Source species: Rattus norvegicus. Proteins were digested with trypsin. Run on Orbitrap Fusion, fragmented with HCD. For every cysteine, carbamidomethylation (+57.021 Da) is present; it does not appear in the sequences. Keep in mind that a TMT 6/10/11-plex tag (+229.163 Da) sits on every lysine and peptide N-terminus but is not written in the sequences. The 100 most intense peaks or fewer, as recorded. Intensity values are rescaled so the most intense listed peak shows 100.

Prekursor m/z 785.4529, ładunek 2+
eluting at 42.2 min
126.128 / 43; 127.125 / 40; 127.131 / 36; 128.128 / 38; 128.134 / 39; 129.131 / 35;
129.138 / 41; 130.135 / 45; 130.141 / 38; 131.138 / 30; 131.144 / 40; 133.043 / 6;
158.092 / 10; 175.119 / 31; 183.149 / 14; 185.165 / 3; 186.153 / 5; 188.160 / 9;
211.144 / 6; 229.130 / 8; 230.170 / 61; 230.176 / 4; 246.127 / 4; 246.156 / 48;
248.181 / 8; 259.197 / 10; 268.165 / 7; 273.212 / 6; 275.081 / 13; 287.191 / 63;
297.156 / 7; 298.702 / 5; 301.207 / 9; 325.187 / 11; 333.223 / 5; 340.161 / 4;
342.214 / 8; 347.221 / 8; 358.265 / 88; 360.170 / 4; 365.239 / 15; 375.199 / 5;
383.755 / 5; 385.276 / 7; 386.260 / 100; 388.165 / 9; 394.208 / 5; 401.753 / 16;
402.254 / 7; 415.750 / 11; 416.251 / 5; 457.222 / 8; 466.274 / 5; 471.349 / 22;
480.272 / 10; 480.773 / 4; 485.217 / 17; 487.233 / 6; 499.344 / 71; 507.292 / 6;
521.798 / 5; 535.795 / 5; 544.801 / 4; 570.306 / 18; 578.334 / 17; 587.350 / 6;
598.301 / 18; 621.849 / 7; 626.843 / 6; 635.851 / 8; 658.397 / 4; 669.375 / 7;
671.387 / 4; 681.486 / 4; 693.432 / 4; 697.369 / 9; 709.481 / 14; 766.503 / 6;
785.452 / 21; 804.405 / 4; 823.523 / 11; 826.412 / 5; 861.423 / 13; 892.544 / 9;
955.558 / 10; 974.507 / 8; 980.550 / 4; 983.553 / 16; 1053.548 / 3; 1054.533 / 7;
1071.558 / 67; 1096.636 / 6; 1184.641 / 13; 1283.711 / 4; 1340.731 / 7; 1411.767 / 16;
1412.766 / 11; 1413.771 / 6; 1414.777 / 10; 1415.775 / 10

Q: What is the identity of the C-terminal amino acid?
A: Arginine [R].

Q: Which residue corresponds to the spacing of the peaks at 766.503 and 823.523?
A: The match is glycine (G): gap 57.020, residue mass 57.021.

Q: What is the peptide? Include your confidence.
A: GVIPLGGCLVEAR, confident

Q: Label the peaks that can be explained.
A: 386.260 (b2); 358.265 (a2); 499.344 (b3); 1071.558 (y10); 287.191 (b1); 230.170 (tag ion); 246.156 (y2); 130.135 (tag reporter); 126.128 (tag reporter); 129.138 (tag reporter); 131.144 (tag reporter); 127.125 (tag reporter); 128.134 (tag reporter); 128.128 (tag reporter); 130.141 (tag reporter); 127.131 (tag reporter); 129.131 (tag reporter); 175.119 (y1); 131.138 (tag reporter); 471.349 (a3); 785.452 (p^2+); 598.301 (internal PLGGCL); 485.217 (internal PLGGC); 983.553 (b8); 183.149 (internal IP-28); 709.481 (b5); 1184.641 (y11); 275.081 (internal GGC); 861.423 (y8); 823.523 (b7); 325.187 (internal PLGG); 158.092 (y1-17); 259.197 (a1); 955.558 (a8); 388.165 (internal LGGC); 229.130 (y2-17); 974.507 (y9); 1054.533 (y10-17); 268.165 (internal PLG); 211.144 (internal IP); 1096.636 (b9); 133.043 (imm C(cam)); 766.503 (b6); 587.350 (y5); 375.199 (y3); 804.405 (y7); 681.486 (a5); 1283.711 (y12); 1053.548 (y10-18)